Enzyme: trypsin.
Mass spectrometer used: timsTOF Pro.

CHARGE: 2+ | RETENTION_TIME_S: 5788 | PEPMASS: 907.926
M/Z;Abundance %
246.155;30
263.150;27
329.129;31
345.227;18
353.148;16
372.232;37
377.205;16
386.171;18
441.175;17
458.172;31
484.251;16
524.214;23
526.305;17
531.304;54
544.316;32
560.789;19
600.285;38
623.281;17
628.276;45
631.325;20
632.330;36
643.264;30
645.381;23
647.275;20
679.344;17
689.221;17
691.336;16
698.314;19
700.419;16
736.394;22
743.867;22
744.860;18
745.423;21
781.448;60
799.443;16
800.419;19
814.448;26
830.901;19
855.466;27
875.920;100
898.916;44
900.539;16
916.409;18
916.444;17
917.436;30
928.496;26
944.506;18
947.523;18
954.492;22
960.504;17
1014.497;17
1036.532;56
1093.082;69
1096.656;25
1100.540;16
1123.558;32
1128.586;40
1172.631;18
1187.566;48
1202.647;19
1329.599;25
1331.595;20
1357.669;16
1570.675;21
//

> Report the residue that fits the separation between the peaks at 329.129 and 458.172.
The spacing of 129.043 matches glutamate (E), whose residue mass is 129.043.

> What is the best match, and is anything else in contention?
{"GPC[+71.0371]EGISM[+15.9949]GDHLWVAR": 0.99}

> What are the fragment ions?
- 246.155: y2
- 329.129: b3
- 345.227: y3
- 458.172: b4
- 531.304: y4
- 600.285: a6
- 628.276: b6
- 679.344: y12(2+)
- 743.867: y13(2+)
- 781.448: y6
- 875.920: p-64(2+)
- 898.916: p-18(2+)
- 1036.532: y9-64
- 1100.540: y9
- 1187.566: y10
- 1357.669: y12

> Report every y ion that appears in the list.
y2, y3, y4, y6, y9, y10, y12 and y13.

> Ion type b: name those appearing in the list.
b3, b4 and b6.

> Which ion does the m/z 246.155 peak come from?
mz=246.155; ion=y2; description=the last 2 residues (AR), charge 1+

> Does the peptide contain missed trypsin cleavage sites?
It has none.